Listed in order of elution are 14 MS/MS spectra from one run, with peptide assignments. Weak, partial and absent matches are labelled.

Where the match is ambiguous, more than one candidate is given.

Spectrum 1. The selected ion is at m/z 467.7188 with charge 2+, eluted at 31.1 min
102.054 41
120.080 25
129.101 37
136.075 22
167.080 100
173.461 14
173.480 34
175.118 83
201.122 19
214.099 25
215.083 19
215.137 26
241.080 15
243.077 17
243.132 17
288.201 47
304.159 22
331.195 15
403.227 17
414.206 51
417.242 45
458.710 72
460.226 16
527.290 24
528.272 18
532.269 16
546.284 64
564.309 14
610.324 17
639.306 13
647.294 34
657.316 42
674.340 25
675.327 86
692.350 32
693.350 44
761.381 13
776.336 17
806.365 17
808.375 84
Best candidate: QMEEELR
Conf.: 70%
Competing matches: EMQELER 20%
The fragments do not clearly separate these candidates.
Peak identities, assuming the first:
102.054 → imm E
175.118 → y1
243.077 → b2-NH3
288.201 → y2
417.242 → y3
458.710 → prec-H2O 2+
528.272 → y4-H2O
546.284 → y4
657.316 → y5-H2O
675.327 → y5
806.365 → y6

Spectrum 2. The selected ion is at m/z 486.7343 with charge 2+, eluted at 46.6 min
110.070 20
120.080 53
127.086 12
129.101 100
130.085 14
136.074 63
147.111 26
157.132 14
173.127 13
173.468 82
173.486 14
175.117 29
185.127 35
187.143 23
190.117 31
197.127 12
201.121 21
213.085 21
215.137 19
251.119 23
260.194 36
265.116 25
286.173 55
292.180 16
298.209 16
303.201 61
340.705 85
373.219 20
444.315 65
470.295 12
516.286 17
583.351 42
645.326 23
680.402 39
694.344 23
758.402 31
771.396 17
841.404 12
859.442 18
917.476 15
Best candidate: MFVEYQR
Conf.: 45%
Peak identities:
120.080 → imm F
136.074 → imm Y
175.117 → y1
251.119 → a2
694.344 → y5
841.404 → y6

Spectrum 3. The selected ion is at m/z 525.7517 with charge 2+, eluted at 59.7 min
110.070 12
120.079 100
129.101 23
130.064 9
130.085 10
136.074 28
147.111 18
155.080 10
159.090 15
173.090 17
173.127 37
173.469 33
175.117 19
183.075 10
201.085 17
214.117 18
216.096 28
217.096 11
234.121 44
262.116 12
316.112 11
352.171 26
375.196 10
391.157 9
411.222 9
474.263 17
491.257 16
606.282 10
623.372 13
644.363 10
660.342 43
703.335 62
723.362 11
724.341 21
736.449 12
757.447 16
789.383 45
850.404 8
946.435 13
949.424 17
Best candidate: EAFPDWSAK
Conf.: 80%
Peak identities:
120.079 → imm F
129.101 → y1-H2O
130.085 → y1-NH3
147.111 → y1
159.090 → imm W
173.090 → a2
183.075 → b2-H2O
201.085 → b2
352.171 → y6 2+
491.257 → y4
606.282 → y5
703.335 → y6
850.404 → y7

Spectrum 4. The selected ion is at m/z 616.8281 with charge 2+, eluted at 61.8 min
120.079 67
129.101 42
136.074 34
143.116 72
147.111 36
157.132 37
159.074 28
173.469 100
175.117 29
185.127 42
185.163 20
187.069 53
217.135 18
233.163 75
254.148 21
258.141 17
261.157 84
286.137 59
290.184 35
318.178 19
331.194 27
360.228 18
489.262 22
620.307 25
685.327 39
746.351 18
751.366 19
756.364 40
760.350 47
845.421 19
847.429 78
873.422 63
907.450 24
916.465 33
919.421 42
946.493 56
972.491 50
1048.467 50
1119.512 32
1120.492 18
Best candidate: DAVVGAVMGGVEK with an M+1 precursor
Conf.: 80%
Peak identities:
129.101 → y1-H2O
147.111 → y1
159.074 → a2
187.069 → b2
258.141 → a3
286.137 → b3
489.262 → y5
620.307 → y6
847.429 → y9
946.493 → y10
Probable second peptide in the scan: IAEYAFEYAR, 2+, precursor 616.80. Ions: y1 175.117, b2 185.127, y5 685.327, y6 756.364, y7 919.421, y8 1048.467

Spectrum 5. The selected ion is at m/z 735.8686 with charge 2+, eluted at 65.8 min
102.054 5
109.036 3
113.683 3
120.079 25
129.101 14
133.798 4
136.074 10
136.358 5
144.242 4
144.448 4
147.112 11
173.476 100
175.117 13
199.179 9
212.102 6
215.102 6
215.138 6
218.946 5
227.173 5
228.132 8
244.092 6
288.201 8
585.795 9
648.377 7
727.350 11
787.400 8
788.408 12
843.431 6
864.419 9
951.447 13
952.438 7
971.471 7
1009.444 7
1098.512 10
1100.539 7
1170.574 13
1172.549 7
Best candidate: not identified

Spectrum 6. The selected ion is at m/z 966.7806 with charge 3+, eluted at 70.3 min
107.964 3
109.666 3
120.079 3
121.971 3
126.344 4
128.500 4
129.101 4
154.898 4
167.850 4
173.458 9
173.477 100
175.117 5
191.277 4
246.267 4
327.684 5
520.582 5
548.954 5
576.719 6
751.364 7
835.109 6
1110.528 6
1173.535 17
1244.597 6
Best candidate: no reliable match

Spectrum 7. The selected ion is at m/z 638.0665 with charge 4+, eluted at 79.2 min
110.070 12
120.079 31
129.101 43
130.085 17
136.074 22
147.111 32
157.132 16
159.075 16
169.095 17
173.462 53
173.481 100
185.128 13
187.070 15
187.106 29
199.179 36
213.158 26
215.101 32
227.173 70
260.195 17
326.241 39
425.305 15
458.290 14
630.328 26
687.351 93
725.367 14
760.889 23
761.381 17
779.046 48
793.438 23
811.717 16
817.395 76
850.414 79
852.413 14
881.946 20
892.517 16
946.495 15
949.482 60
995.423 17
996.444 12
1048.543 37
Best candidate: unidentified

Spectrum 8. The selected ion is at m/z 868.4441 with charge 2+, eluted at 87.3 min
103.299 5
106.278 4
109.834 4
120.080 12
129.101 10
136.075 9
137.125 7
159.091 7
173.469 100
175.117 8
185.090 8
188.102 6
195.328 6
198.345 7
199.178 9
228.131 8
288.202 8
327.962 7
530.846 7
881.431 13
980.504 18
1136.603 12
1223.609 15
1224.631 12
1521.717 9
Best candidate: NTPSLSGVVSVYEDLR
Conf.: 90%
Peak identities:
136.075 → imm Y
175.117 → y1
188.102 → a2
288.202 → y2
881.431 → y7
980.504 → y8
1136.603 → y10
1223.609 → y11

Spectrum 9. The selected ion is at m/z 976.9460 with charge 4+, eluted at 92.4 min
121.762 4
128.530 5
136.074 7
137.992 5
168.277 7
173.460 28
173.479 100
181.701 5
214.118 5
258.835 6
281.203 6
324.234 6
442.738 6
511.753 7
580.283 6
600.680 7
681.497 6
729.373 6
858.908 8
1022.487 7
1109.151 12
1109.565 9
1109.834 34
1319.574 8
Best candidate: no reliable match

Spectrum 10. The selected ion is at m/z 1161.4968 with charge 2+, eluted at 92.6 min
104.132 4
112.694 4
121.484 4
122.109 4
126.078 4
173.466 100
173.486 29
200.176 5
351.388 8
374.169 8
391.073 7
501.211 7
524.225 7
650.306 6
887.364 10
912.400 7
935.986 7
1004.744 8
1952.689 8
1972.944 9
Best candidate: IEEEEQEPEAPEPFEYIDE
Conf.: 60%
Peak identities:
501.211 → b4
887.364 → b7
912.400 → y7

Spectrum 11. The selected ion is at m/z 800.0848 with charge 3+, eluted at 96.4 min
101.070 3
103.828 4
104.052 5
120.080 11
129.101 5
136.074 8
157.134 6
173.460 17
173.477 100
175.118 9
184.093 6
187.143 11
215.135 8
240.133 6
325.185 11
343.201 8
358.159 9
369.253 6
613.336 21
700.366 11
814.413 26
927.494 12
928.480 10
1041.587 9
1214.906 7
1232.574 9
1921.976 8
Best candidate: ALSALSDAGQDVMVLLNSPAAAQR
Conf.: 90%
Peak identities:
101.070 → imm Q
104.052 → imm M
157.134 → a2
175.118 → y1
240.133 → int PAA
325.185 → b4-H2O
343.201 → b4
613.336 → y6
700.366 → y7
814.413 → y8
927.494 → y9
928.480 → y18 2+

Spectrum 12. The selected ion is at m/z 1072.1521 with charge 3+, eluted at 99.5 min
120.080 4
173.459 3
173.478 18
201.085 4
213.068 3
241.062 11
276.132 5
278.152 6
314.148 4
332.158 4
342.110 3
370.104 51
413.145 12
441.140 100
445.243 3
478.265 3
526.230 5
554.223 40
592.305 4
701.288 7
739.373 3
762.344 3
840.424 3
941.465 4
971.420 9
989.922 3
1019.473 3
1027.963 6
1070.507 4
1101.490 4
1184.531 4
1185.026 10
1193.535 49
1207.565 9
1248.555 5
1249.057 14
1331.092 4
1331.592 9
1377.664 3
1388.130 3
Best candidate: not identified

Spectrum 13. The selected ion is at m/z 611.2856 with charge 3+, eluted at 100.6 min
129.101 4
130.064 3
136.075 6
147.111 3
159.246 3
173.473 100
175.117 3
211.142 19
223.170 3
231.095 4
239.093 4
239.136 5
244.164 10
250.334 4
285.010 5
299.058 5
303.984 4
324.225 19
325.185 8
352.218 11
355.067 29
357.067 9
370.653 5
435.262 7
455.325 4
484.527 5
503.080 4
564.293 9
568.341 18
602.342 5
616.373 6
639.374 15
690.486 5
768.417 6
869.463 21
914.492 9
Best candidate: none found

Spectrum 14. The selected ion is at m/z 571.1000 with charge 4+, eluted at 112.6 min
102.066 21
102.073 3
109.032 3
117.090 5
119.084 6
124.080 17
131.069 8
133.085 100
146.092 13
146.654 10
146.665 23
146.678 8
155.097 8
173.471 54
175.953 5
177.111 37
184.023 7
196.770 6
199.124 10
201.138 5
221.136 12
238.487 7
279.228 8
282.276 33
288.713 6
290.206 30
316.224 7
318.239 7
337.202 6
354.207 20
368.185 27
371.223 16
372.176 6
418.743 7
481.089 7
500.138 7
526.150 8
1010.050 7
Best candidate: unassigned

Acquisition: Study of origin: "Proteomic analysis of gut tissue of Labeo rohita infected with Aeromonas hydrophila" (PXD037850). Organism(s): Labeo rohita. Conditions of this sample: material: intestine tissue; treatment: vehicle (PBS injection); time: 48 hours post infection. Protease: trypsin. Spectra from Orbitrap Fusion, fragmentation method HCD.